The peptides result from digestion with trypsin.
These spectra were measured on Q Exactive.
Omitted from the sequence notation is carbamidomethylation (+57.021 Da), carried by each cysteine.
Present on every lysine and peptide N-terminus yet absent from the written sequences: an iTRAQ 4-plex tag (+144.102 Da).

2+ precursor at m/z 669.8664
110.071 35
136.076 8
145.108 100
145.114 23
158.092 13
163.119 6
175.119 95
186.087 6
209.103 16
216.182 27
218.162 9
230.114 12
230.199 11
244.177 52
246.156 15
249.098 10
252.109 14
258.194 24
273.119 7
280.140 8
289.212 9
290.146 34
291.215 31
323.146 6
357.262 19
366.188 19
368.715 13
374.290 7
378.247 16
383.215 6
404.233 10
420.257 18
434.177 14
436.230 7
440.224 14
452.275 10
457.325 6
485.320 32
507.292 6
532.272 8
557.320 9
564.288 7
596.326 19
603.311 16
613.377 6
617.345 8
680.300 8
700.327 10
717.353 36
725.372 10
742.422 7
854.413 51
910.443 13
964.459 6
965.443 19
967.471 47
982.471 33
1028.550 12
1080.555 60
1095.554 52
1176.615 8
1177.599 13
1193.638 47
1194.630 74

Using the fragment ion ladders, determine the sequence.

With m/z 669.8664 and charge 2+, the precursor has a neutral mass of 1337.718 Da.

y-ion ladder, read starting at the C-terminus, from H2O plus a proton (19.018):
y1 175.119: +156.101 = R
y2 290.146: +115.027 = D
y4 532.272: +242.126 = a gap (could be E + L/I, in either order)
y5 603.311: +71.039 = A
y6 717.353: +114.042 = N
y7 854.413: +137.060 = H
y8 982.471: +128.058 = Q
y9 1095.554: +113.083 = L/I
Spacing between the final y ion and MH+: 243.17 = V with the terminal +144.10

b series, N-terminal end first, starting from the mass of a proton (1.007):
b1 244.177: +243.170 = V with the terminal +144.10
b2 357.262: +113.085 = L/I
b3 485.320: +128.058 = Q

From these steps alone: VLQHNA<242.126>DR. Mass does not tell L from I, so L stands for either.

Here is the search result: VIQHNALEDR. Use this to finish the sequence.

LE weighs 242.127, for the gap of 242.126.
The peptide's calculated mass is 1337.717 Da.

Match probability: 99%
Identified fragments: [(175.119, "y1"), (290.146, "y2"), (532.272, "y4"), (603.311, "y5"), (717.353, "y6"), (854.413, "y7"), (982.471, "y8"), (1095.554, "y9"), (244.177, "b1"), (357.262, "b2"), (485.320, "b3"), (368.715, "b5++"), (404.233, "b6++"), (158.092, "y1-NH3"), (273.119, "y2-NH3"), (700.327, "y6-NH3"), (964.459, "y8-H2O"), (965.443, "y8-NH3"), (216.182, "a1"), (457.325, "a3"), (186.087, "int NA"), (252.109, "int HN"), (323.146, "int HNA"), (436.230, "int HNAL"), (110.071, "Imm-H"), (145.108, "intact tag")]